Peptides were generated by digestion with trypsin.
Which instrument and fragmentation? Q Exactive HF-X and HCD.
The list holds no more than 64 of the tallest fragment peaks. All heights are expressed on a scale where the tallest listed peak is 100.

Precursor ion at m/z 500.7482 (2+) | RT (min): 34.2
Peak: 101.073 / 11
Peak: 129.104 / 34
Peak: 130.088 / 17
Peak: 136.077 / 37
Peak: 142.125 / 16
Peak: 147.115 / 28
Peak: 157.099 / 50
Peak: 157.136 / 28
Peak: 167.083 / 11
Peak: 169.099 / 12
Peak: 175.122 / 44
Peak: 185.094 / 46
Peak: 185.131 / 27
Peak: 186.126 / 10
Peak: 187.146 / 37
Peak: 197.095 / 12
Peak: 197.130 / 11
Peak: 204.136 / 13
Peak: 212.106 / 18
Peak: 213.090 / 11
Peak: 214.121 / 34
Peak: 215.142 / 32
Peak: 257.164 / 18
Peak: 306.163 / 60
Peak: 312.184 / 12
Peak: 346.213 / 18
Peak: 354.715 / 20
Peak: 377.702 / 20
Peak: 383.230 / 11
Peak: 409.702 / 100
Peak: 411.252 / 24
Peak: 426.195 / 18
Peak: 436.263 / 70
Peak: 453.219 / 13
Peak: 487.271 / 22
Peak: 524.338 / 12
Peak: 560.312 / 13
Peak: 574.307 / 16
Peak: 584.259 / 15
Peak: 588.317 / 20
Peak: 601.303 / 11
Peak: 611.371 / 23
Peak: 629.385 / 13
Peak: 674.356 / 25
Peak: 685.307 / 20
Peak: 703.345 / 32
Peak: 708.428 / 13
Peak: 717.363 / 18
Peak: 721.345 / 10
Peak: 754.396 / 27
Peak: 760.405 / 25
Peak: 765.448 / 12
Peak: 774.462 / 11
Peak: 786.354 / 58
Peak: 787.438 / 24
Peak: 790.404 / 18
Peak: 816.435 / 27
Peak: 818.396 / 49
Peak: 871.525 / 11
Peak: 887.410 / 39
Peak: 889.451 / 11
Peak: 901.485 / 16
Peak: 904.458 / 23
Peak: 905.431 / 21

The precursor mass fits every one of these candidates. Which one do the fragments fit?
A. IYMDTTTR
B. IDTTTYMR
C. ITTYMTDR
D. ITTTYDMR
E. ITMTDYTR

D

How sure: 99%
Ion assignments: y1+ (175.122), y2+ (306.163), y4+ (584.259), y5+ (685.307), y6+ (786.354), y7+ (887.410), b2+ (215.142), b2-H2O+ (197.130), a2+ (187.146), Imm-Y (136.077)